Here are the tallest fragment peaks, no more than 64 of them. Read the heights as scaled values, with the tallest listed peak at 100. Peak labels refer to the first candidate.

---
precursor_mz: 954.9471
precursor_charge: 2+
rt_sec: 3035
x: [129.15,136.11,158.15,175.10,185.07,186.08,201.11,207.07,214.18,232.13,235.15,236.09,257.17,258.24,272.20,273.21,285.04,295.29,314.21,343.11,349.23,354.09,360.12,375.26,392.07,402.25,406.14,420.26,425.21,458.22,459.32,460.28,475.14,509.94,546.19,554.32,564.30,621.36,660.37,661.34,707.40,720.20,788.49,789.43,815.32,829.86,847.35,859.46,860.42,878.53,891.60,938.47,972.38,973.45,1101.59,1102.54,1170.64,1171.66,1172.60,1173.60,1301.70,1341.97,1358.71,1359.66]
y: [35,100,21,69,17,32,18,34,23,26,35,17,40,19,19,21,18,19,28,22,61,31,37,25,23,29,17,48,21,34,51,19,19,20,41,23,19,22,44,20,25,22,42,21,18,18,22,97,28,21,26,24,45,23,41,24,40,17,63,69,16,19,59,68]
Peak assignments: 859.46 is y8; 175.10 is y1; 1172.60 is y11; 349.23 is b3; 1358.71 is y13; 459.32 is y4; 420.26 is b4; 972.38 is y9; 660.37 is y6; 788.49 is y7; 1101.59 is y10; 546.19 is y5; 360.12 is y3; 235.15 is b2; 207.07 is a2; 402.25 is b4-H2O; 860.42 is y8 M+1; 232.13 is y2; 1102.54 is y10 M+1; 973.45 is y9 M+1; 214.18 is y2-H2O; 343.11 is y3-NH3; 720.20 is b7-NH3; 158.15 is y1-NH3; 789.43 is y7 M+1; 661.34 is y6 M+1; 460.28 is y4 M+1; 1301.70 is y12
Candidates:
  YANAMGEAELAQNSVQGR	0.99
Mods: none | Share of listed intensity explained: 51% | Bonds covered: 16 of 17 | From protein: 35 kDa protein (MSMEG_2695, A0QVU2) | Location: 197-214 | Species: Mycolicibacterium smegmatis | Order not shown by the fragments: Y1-A2

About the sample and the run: Sampled organism(s): Mycolicibacterium smegmatis. The sample: material: whole cells; medium: Middlebrook 7H9; time: mid-exponential phase (OD600 0.8); genotype: wild type. Proteolysis: trypsin. Instrument | Orbitrap Fusion. Fragments were measured at unit resolution, so match them within 0.5 m/z.